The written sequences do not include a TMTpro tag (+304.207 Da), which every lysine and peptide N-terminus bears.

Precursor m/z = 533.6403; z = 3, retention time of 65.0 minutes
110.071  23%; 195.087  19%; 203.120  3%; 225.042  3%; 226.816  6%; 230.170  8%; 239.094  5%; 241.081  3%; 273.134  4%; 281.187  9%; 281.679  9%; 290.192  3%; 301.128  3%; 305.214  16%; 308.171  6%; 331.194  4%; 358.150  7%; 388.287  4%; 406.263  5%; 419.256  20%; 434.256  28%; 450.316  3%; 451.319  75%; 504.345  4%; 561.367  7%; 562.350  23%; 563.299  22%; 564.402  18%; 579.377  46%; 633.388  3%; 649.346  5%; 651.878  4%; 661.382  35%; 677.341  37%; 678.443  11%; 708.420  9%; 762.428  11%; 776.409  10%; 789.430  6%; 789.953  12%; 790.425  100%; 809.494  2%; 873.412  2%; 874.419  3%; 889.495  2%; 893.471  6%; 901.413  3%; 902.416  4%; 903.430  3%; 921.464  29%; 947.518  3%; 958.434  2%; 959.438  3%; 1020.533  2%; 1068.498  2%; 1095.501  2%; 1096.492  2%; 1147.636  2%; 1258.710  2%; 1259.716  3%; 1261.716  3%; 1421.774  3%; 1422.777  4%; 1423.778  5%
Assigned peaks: 451.32 (y1+), 579.38 (y2+), 290.19 (y2++), 678.44 (y3+), 419.26 (b1+), 661.38 (b3+), 790.43 (b4+), 921.46 (b5+), 1020.53 (b6+), 561.37 (y2-H2O+), 562.35 (y2-NH3+), 281.68 (y2-NH3++), 504.35 (a2+), 633.39 (a3+), 762.43 (a4+), 893.47 (a5+), 305.21 (cleaved tag)
Sequences that fit:
1) NLEEMVQK (99%)
Modified residues: only the fixed ones | Elemental formula: C57[13C]14H121N13[15N]4O21S | Calculated monoisotopic mass: 1597.8995 Da | Precursor error: -0.3 ppm | Explained intensity: 56% | Backbone bonds with an ion: 6 of 7 | Source protein: Regulator protein pilR (pilR, Q6MMW0) | Location: 286-293 | Species: Bdellovibrio bacteriovorus | Residues whose order the peaks leave open: L2-E3

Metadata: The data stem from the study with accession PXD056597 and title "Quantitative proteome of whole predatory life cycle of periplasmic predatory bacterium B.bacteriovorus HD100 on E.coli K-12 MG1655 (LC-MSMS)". Taxon: Bdellovibrio bacteriovorus HD100. Experimental condition: strain: HD100 and K-12 MG1655; material: cell pellet; genotype: wild type; medium: Ca/HEPES buffer. Enzymatic digestion was performed using trypsin. Acquired on Orbitrap Fusion Lumos.